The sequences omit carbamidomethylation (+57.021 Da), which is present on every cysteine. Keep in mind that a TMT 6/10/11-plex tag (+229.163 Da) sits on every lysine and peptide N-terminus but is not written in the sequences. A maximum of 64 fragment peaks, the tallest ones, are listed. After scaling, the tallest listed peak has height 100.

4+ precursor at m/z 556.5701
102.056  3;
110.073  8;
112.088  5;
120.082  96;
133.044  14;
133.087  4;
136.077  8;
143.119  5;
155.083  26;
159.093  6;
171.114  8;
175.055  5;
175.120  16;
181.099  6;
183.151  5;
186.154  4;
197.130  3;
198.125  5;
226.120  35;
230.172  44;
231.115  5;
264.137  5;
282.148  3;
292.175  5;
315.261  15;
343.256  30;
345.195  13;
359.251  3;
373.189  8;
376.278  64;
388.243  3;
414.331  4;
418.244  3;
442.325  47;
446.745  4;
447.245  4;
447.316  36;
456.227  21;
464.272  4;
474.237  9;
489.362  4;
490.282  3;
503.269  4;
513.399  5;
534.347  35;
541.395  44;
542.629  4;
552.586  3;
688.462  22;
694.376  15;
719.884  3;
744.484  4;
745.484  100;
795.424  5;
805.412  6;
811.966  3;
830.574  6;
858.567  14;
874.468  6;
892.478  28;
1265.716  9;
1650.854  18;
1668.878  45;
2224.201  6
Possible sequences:
#1 IVVFGLPGAFTPTCSAK	99%
Modified residues: only the fixed ones
Elemental formula: C98[13C]8H169N21[15N]2O26S
Calculated mass: 2222.2539 Da
Precursor mass error: -1.2 ppm
Explained intensity: 74%
Bonds covered: 12 of 16
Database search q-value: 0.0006
Ions assigned:
102.056  3 "?";
110.073  8 "?";
112.088  5 "?";
120.082  96 "immonium F";
133.044  14 "immonium C(cam)";
133.087  4 "?";
136.077  8 "?";
143.119  5 "internal GL-CO";
155.083  26 "internal PG";
159.093  6 "?";
171.114  8 "internal GL";
175.055  5 "?";
175.120  16 "?";
181.099  6 "?";
183.151  5 "?";
186.154  4 "?";
197.130  3 "?";
198.125  5 "?";
226.120  35 "internal PGA";
230.172  44 "intact tag";
231.115  5 "?";
264.137  5 "?";
282.148  3 "?";
292.175  5 "?";
315.261  15 "a(1)";
343.256  30 "b(1)";
345.195  13 "?";
359.251  3 "y(1)-NH3";
373.189  8 "internal PGAF";
376.278  64 "y(1)";
388.243  3 "?";
414.331  4 "a(2)";
418.244  3 "?";
442.325  47 "b(2)";
446.745  4 "y(6)(2+)";
447.245  4 "y(6)(2+) isotope";
447.316  36 "y(2)";
456.227  21 "?";
464.272  4 "?";
474.237  9 "internal PGAFT";
489.362  4 "?";
490.282  3 "?";
503.269  4 "?";
513.399  5 "a(3)";
534.347  35 "y(3)";
541.395  44 "b(3)";
542.629  4 "?";
552.586  3 "?";
688.462  22 "b(4)";
694.376  15 "y(4)";
719.884  3 "?";
744.484  4 "?";
745.484  100 "b(5)";
795.424  5 "y(5)";
805.412  6 "?";
811.966  3 "?";
830.574  6 "a(6)";
858.567  14 "b(6)";
874.468  6 "y(6)-H2O";
892.478  28 "y(6)";
1265.716  9 "?";
1650.854  18 "?";
1668.878  45 "?";
2224.201  6 "?"

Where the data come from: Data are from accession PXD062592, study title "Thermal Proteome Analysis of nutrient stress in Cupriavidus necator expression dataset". Species: Cupriavidus necator H16. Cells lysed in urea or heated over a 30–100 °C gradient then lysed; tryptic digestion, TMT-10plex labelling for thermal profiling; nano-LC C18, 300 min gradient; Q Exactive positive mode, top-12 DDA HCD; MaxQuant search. Sample conditions: strain: H16; material: cells. The protein sample was treated with trypsin for digestion. MS instrument: Q Exactive. Peaks come from MaxQuant's processed lists, in which most multiply charged fragments are given as 1+.